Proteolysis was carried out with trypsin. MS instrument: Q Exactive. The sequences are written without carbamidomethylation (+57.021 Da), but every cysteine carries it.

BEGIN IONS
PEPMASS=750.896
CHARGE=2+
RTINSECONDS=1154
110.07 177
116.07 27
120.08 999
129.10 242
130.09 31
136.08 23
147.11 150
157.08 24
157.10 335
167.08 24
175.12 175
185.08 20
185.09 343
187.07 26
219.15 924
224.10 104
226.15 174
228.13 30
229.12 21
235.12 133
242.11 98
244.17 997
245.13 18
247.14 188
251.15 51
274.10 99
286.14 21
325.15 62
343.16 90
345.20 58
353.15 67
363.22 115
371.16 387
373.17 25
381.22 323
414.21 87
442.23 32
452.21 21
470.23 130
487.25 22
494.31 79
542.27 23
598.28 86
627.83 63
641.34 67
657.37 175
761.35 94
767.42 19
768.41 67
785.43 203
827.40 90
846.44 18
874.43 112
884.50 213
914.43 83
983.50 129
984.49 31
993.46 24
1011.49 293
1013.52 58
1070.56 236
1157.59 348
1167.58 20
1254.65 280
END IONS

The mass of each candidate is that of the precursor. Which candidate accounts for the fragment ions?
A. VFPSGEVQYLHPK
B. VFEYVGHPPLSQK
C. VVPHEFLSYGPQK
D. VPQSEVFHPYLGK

A - VFPSGEVQYLHPK.

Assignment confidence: 0.99
Fragment annotation: 110.07 (imm. H) | 120.08 (imm. F) | 129.10 (y1-H2O) | 130.09 (y1-NH3) | 136.08 (imm. Y) | 147.11 (y1) | 157.10 (int PS-CO) | 167.08 (int PS-H2O) | 185.09 (int PS) | 187.07 (int GE) | 219.15 (a2) | 224.10 (int PSG-H2O) | 226.15 (y2-H2O) | 228.13 (int VQ) | 229.12 (int EV) | 235.12 (int HP) | 242.11 (int PSG) | 244.17 (y2) | 245.13 (int FP) | 247.14 (b2) | 251.15 (int LH) | 274.10 (int SGE) | 286.14 (int GEV) | 363.22 (y3-H2O) | 371.16 (int PSGE) | 373.17 (int SGEV) | 381.22 (y3) | 470.23 (int PSGEV) | 494.31 (y4) | 542.27 (int QYLH) | 598.28 (int PSGEVQ) | 627.83 (y11++) | 657.37 (y5) | 768.41 (y6-NH3) | 785.43 (y6) | 827.40 (b8-NH3) | 884.50 (y7) | 1070.56 (y9) | 1157.59 (y10) | 1254.65 (y11)